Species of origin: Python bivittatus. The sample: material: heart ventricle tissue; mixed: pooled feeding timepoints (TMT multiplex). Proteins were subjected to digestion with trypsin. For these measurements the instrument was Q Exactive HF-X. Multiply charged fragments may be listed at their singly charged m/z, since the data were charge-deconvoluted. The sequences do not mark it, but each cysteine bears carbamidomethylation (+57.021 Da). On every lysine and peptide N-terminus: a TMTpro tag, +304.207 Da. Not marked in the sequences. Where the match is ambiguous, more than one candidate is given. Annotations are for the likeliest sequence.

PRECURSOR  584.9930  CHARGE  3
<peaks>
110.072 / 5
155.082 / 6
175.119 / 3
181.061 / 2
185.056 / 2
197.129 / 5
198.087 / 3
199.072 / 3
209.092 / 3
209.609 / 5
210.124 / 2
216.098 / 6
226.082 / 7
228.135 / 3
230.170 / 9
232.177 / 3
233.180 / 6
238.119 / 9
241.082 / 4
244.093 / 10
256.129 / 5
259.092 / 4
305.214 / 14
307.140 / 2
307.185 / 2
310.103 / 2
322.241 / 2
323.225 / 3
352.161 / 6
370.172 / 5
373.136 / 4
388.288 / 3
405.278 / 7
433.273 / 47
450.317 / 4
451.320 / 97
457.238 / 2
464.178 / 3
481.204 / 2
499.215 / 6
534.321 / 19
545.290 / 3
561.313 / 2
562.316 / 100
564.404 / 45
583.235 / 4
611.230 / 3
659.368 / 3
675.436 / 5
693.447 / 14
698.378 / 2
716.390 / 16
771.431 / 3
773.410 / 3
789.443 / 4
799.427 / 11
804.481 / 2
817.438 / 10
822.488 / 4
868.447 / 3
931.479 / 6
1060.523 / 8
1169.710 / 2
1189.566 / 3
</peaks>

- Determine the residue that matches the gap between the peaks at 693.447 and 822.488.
  Subtraction gives 129.041, which matches the residue mass of glutamate (E) (129.043).

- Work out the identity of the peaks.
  {"451.320": "y1", "564.404": "y2", "693.447": "y3", "822.488": "y4", "433.273": "b1", "562.316": "b2", "659.368": "b3", "716.390": "b4", "817.438": "b5", "931.479": "b6", "1060.523": "b7", "1189.566": "b8", "675.436": "y3-H2O", "804.481": "y4-H2O", "545.290": "b2-NH3", "698.378": "b4-H2O", "799.427": "b5-H2O", "405.278": "a1", "534.321": "a2", "789.443": "a5", "155.082": "int(PG)", "198.087": "int(TN-H2O)", "216.098": "int(TN)", "226.082": "int(NE-H2O)", "238.119": "int(PGT-H2O)", "241.082": "int(EE-H2O)", "244.093": "int(NE)", "256.129": "int(PGT)", "259.092": "int(EE)", "370.172": "int(PGTN)", "373.136": "int(NEE)", "499.215": "int(PGTNE)", "305.214": "whole tag"}

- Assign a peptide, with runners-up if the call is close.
  QEPGTNEEIK (very high)

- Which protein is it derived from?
  Glutathione peroxidase (GPX4, A0A9F2R3F2), residues 105 to 114.

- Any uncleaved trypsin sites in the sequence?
  Zero.

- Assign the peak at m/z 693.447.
  The peak at m/z 693.447 belongs to y3, i.e. the last 3 residues (EIK), charge 1+.

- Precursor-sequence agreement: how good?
  A theoretical m/z of 584.9923 puts the error at +1.2 ppm.